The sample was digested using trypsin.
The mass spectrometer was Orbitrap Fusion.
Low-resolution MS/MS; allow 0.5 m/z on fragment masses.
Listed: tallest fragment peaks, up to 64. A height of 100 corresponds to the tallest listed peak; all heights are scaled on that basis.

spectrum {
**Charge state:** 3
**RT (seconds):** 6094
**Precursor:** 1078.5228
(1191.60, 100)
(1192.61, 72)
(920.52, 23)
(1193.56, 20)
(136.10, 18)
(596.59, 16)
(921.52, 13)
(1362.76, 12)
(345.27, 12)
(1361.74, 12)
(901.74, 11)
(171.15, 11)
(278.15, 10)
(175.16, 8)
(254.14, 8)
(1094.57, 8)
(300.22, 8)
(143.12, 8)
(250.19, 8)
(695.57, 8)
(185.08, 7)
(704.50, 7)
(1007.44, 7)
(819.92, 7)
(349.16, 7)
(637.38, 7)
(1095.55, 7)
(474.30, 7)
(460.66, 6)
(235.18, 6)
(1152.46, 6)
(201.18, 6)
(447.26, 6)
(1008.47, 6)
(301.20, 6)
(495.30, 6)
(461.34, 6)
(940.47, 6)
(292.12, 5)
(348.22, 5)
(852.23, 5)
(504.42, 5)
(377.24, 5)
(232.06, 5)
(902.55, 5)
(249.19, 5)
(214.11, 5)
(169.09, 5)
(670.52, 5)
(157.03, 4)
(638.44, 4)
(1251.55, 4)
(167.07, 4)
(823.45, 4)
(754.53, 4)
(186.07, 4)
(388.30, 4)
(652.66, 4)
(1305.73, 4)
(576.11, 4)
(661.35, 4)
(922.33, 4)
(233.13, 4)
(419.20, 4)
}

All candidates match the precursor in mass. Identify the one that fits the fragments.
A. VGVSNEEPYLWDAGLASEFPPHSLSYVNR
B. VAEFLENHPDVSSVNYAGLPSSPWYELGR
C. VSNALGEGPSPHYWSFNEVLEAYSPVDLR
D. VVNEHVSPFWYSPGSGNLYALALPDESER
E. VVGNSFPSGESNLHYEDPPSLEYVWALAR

Answer: B
The matched b and y ions number 4 for A, 23 for B, 8 for C, 2 for D and 5 for E.

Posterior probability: 99%
Peak labels: 136.10: Y immonium, 143.12: a2, 171.15: b2, 175.16: y1, 232.06: y2, 300.22: b3, 345.27: y3, 447.26: b4, 474.30: y4, 504.42: y8^2+, 596.59: y10^2+, 637.38: y5, 819.92: b15^2+, 823.45: y6, 901.74: b16^2+, 920.52: y7, 921.52: y7 iso1, 940.47: b8, 1007.44: y8, 1094.57: y9, 1095.55: y9 iso1, 1152.46: b10, 1191.60: y10, 1192.61: y10 iso1, 1251.55: b11, 1361.74: y12, 1362.76: y12 iso1